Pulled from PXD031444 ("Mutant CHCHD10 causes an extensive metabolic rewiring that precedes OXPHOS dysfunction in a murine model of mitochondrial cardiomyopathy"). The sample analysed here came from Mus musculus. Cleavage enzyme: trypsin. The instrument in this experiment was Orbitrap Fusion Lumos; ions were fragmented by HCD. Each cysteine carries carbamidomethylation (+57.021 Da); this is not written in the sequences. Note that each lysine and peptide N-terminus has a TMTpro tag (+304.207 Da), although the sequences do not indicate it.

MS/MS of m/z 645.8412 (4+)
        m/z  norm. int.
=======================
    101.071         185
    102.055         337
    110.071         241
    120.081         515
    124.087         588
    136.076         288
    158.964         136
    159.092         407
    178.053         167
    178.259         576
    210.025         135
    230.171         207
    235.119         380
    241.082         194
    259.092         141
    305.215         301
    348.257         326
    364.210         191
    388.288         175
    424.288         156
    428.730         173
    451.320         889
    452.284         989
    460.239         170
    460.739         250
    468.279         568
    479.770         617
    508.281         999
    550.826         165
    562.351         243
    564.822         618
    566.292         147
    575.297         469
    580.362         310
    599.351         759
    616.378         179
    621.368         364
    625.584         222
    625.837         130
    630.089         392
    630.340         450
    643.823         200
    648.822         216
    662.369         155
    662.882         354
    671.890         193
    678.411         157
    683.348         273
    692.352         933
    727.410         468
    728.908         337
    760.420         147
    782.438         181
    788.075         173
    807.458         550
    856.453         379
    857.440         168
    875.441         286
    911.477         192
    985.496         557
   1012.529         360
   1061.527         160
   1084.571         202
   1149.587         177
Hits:
1. FFQEEVIPHHTEW(ox)EK 90%
Formula: C108[13C]14H176N24[15N]4O33
Calculated mass: 2579.3306 Da
Error: +2.0 ppm
Intensity explained: 49%
Cleavages seen: 14 of 14
Protein match: Long-chain specific acyl-CoA dehydrogenase, mitochondrial (Acadl, P51174)
Position in protein: 67-81
Species: Mus musculus
Neutral mass: 2579.336 Da
Residues whose order the peaks leave open: none
Assigned peaks: b1 452.284; y8 2+ 692.352; y1 451.320; b2 599.351; b5 985.496; immonium F 120.081; y6 2+ 575.297; b3 727.410; immonium W 159.092; int. PH 235.119; b4 856.453; y5 1012.529; immonium E 102.055; y2 580.362; cleaved tag 305.215; y8-H2O 2+ 683.348; y2-H2O 562.351; immonium H 110.071; b6 1084.571; y7 2+ 643.823; int. EE-H2O 241.082; y4 911.477; immonium Q 101.071; y3 782.438; y6 1149.587; a1 424.288; y6-H2O 2+ 566.292; int. EE 259.092